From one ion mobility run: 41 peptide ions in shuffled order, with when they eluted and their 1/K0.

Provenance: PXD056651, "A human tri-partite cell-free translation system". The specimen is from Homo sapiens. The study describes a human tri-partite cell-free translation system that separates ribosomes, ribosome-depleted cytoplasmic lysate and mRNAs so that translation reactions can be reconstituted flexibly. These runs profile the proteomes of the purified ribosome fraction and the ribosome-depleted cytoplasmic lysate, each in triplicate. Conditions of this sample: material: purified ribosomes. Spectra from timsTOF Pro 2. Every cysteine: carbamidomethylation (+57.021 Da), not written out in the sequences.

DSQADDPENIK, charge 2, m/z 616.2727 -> 1/K0 0.898, RT 20.9 min
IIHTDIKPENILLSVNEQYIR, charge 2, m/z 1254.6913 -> 1/K0 1.303, RT 85.4 min
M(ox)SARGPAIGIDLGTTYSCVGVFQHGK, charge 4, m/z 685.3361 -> 1/K0 0.912, RT 87.6 min
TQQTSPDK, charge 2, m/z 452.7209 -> 1/K0 0.756, RT 5.9 min
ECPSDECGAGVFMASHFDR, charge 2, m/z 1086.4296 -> 1/K0 1.195, RT 62.8 min
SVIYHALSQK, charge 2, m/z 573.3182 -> 1/K0 0.891, RT 29.1 min
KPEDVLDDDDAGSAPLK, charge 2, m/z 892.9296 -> 1/K0 1.084, RT 46.8 min
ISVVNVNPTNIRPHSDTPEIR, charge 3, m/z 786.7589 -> 1/K0 0.962, RT 60.2 min
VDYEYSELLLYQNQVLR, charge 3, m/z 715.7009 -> 1/K0 0.953, RT 97.6 min
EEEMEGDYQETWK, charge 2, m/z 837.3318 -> 1/K0 1.040, RT 45.9 min
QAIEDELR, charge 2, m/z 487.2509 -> 1/K0 0.843, RT 34.9 min
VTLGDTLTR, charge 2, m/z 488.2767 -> 1/K0 0.823, RT 44.4 min
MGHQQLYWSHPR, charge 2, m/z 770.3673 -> 1/K0 1.068, RT 27.6 min
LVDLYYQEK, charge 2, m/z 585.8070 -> 1/K0 0.914, RT 52.9 min
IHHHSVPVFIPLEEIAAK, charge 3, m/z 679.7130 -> 1/K0 0.870, RT 74.3 min
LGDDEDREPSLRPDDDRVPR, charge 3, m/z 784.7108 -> 1/K0 0.898, RT 35.8 min
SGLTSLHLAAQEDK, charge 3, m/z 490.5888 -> 1/K0 0.763, RT 46.2 min
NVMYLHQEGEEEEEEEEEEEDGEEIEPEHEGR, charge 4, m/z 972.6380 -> 1/K0 1.134, RT 51.9 min
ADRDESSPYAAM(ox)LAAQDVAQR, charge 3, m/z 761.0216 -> 1/K0 0.993, RT 51.8 min
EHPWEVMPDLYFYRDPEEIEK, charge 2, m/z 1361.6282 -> 1/K0 1.329, RT 90.3 min
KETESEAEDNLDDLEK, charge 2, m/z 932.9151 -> 1/K0 1.082, RT 36.9 min
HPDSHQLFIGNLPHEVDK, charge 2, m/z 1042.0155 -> 1/K0 1.139, RT 53.7 min
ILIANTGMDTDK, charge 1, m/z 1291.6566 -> 1/K0 1.548, RT 50.5 min
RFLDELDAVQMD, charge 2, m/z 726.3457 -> 1/K0 0.985, RT 82.0 min
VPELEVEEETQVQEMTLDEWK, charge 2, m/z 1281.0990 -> 1/K0 1.286, RT 95.9 min
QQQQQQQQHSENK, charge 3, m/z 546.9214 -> 1/K0 0.789, RT 1.4 min
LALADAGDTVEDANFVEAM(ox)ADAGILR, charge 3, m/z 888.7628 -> 1/K0 1.080, RT 99.6 min
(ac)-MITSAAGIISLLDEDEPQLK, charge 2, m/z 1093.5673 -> 1/K0 1.343, RT 106.4 min
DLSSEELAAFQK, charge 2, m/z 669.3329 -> 1/K0 0.955, RT 68.3 min
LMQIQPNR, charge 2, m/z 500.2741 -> 1/K0 0.820, RT 34.5 min
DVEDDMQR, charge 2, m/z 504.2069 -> 1/K0 0.824, RT 19.8 min
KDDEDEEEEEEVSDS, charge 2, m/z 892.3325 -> 1/K0 1.046, RT 19.8 min
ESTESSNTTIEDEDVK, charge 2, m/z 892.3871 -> 1/K0 1.054, RT 26.8 min
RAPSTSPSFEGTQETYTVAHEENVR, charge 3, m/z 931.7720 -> 1/K0 1.027, RT 44.1 min
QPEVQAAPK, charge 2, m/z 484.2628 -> 1/K0 0.827, RT 16.1 min
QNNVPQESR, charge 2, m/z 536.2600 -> 1/K0 0.845, RT 10.0 min
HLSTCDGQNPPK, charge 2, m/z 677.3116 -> 1/K0 0.960, RT 10.8 min
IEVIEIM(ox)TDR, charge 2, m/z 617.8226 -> 1/K0 0.937, RT 69.9 min
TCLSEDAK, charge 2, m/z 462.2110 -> 1/K0 0.796, RT 12.8 min
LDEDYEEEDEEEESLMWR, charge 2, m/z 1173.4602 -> 1/K0 1.218, RT 75.5 min
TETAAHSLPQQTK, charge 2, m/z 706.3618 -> 1/K0 0.976, RT 14.6 min